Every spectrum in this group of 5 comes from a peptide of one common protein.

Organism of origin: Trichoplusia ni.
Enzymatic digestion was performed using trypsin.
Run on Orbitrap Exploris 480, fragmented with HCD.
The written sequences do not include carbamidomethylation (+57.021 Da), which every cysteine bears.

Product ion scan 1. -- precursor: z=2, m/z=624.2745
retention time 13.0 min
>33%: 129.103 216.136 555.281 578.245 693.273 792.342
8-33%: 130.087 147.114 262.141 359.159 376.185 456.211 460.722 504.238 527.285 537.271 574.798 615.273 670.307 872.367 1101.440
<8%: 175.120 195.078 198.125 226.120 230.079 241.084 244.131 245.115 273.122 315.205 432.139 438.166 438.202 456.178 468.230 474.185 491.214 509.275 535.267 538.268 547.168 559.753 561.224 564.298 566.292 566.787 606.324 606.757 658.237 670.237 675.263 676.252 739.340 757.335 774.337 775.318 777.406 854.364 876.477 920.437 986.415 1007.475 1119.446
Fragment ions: 147.11 [y1]; 262.14 [y2]; 376.19 [y3]; 491.21 [y4]; 578.25 [y5]; 693.27 [y6]; 792.34 [y7]; 920.44 [y8]; 460.72 [y8²⁺]; 1007.48 [y9]; 504.24 [y9²⁺]; 241.08 [b2]; 456.21 [b4]; 555.28 [b5]; 670.31 [b6]; 757.34 [b7]; 872.37 [b8]; 986.42 [b9]; 1101.44 [b10]; 129.10 [y1-H2O]; 130.09 [y1-NH3]; 244.13 [y2-H2O]; 245.12 [y2-NH3]; 359.16 [y3-NH3]; 474.19 [y4-NH3]; 561.22 [y5-NH3]; 675.26 [y6-H2O]; 676.25 [y6-NH3]; 774.34 [y7-H2O]; 775.32 [y7-NH3]; 559.75 [y10-H2O²⁺]; 438.20 [b4-H2O]; 537.27 [b5-H2O]; 854.36 [b8-H2O]; 527.29 [a5]; 615.27 [p-H2O²⁺]; 198.13 [int(SK-H2O)]; 216.14 [int(SK)]; 230.08 [int(DN)]; 315.21 [int(SKV)]; 432.14 [int(DSDN)]
Peptide call: (-17.03)-QESKVDSDNDK (prob. 99%)

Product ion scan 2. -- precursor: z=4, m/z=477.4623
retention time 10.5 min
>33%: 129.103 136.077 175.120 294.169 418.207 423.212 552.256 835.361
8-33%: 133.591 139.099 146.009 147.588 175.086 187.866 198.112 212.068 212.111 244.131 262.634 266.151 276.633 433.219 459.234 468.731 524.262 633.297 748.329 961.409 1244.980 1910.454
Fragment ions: 175.12 [y1]; 418.21 [y3]; 633.30 [y5]; 748.33 [y6]; 835.36 [y7]; 294.17 [b2]; 147.59 [b2²⁺]; 423.21 [b3]; 212.11 [b3²⁺]; 552.26 [b4]; 276.63 [b4²⁺]; 524.26 [a4]; 244.13 [int(DK)]; 136.08 [Imm-Y]
Peptide call: RHEEYNDKSDSQNER (prob. 99%)

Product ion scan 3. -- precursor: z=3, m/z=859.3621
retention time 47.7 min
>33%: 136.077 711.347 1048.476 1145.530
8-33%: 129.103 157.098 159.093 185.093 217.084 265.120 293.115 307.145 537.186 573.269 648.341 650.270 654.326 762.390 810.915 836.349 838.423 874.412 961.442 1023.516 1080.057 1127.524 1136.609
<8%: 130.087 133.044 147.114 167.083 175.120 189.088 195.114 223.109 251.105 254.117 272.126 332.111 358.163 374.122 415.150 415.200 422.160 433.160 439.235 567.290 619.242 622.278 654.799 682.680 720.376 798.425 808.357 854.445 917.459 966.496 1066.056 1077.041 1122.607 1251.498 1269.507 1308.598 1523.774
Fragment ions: 175.12 [y1]; 439.24 [y3]; 567.29 [y4]; 654.33 [y5]; 711.35 [y6]; 874.41 [y7]; 961.44 [y8]; 1048.48 [y9]; 1145.53 [y10]; 573.27 [y10²⁺]; 1308.60 [y11]; 654.80 [y11²⁺]; 293.12 [b2]; 422.16 [b3]; 537.19 [b4]; 650.27 [b5]; 836.35 [b6]; 1127.52 [y10-H2O]; 265.12 [a2]; 622.28 [a5]; 808.36 [a6]; 157.10 [int(PS-CO)]; 167.08 [int(PS-H2O)]; 185.09 [int(PS)]; 189.09 [int(TD-CO)]; 217.08 [int(TD)]; 223.11 [int(SY-CO)]; 251.11 [int(SY)]; 254.12 [int(PSS-H2O)]; 272.13 [int(PSS)]; 332.11 [int(DTD)]; 358.16 [int(EDL)]; 374.12 [int(EED)]; 415.20 [int(DLW)]; 433.16 [int(TDTD)]; 136.08 [Imm-Y]; 159.09 [Imm-W]
Peptide call: YEEDLWTDTDYPSSYGSQTYR (prob. 99%)

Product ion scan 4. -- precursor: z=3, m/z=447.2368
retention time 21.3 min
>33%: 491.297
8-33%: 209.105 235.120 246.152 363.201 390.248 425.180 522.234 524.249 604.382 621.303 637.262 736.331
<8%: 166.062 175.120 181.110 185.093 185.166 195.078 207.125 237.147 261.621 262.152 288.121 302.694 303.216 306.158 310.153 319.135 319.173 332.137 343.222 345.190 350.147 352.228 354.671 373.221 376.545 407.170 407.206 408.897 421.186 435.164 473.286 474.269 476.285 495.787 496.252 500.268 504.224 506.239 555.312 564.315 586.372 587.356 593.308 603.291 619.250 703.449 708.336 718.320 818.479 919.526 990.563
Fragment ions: 303.22 [y2]; 390.25 [y3]; 491.30 [y4]; 246.15 [y4²⁺]; 604.38 [y5]; 302.69 [y5²⁺]; 703.45 [y6]; 352.23 [y6²⁺]; 818.48 [y7]; 919.53 [y8]; 990.56 [y9]; 495.79 [y9²⁺]; 564.32 [y10²⁺]; 376.55 [y10³⁺]; 408.90 [y11³⁺]; 350.15 [b3]; 421.19 [b4]; 522.23 [b5]; 261.62 [b5²⁺]; 637.26 [b6]; 319.14 [b6²⁺]; 736.33 [b7]; 373.22 [y3-NH3]; 473.29 [y4-H2O]; 474.27 [y4-NH3]; 237.15 [y4-H2O²⁺]; 586.37 [y5-H2O]; 587.36 [y5-NH3]; 343.22 [y6-H2O²⁺]; 555.31 [y10-H2O²⁺]; 195.08 [b2-H2O]; 332.14 [b3-H2O]; 504.22 [b5-H2O]; 619.25 [b6-H2O]; 718.32 [b7-H2O]; 185.09 [a2]; 708.34 [a7]; 181.11 [int(HA-CO)]; 207.13 [int(PH-CO)]; 209.11 [int(HA)]; 235.12 [int(PH)]; 288.12 [int(ATD)]; 306.16 [int(PHA)]; 310.15 [int(HAT)]; 345.19 [int(TSR)]; 407.21 [int(PHAT)]; 425.18 [int(HATD)]; 621.30 [int(PHATDV)]
Peptide call: DPHATDVITSRK (prob. 99%)

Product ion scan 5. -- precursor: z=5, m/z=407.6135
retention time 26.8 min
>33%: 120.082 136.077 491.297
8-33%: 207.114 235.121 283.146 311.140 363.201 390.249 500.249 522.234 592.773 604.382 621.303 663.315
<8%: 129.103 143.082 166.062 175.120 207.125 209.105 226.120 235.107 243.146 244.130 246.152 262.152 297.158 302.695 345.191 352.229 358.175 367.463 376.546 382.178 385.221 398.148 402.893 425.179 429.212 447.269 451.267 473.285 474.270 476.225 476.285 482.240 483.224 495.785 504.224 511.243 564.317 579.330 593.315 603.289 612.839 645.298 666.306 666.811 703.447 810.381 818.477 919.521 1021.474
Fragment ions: 390.25 [y3]; 491.30 [y4]; 246.15 [y4²⁺]; 604.38 [y5]; 302.70 [y5²⁺]; 703.45 [y6]; 352.23 [y6²⁺]; 818.48 [y7]; 919.52 [y8]; 495.79 [y9²⁺]; 564.32 [y10²⁺]; 376.55 [y10³⁺]; 612.84 [y11²⁺]; 311.14 [b2]; 382.18 [b3]; 810.38 [b7]; 666.31 [b12²⁺]; 129.10 [y1-H2O]; 473.29 [y4-H2O]; 474.27 [y4-NH3]; 283.15 [a2]; 143.08 [int(AA)]; 207.11 [int(YA-CO)]; 207.13 [int(PH-CO)]; 209.11 [int(HA)]; 235.11 [int(YA)]; 235.12 [int(PH)]; 243.15 [int(NK)]; 244.13 [int(KD)]; 345.19 [int(TSR)]; 358.18 [int(NKD)]; 385.22 [int(AANK)]; 425.18 [int(HATD)]; 429.21 [int(ANKD)]; 522.23 [int(PHATD)]; 621.30 [int(PHATDV)]; 120.08 [Imm-F]; 136.08 [Imm-Y]; 666.81 [b12²⁺ M+1]
Peptide call: FYAANKDPHATDVITSRK (prob. 99%)

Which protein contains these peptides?
La-related protein 1-like (LOC113508673, A0A7E5X2W4).

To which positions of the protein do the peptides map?
QESKVDSDNDK (642-652), RHEEYNDKSDSQNER (743-757), YEEDLWTDTDYPSSYGSQTYR (882-902), FYAANKDPHATDVITSRK (956-973), DPHATDVITSRK (962-973).

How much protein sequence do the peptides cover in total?
Coverage 5% (65/1282 residues).